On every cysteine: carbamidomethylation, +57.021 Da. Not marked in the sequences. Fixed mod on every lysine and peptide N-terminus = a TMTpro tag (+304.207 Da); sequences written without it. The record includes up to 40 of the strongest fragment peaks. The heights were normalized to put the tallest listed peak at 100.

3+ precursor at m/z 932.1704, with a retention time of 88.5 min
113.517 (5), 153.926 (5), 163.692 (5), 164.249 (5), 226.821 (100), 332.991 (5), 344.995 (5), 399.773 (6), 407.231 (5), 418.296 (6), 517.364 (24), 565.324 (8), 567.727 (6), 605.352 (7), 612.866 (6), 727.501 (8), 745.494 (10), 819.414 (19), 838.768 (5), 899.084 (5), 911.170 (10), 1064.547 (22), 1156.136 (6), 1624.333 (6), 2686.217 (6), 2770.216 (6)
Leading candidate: IVPLADDTILDLM[Oxidation]PQVEIDAHR - tentative
Precursor neutral mass: 2793.489 Da
Fragment matches: 418.296 is b1; 517.364 is b2; 727.501 is b4; 1064.547 is y9

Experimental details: The proteins underwent trypsin digestion. Data were collected on Orbitrap Fusion Lumos.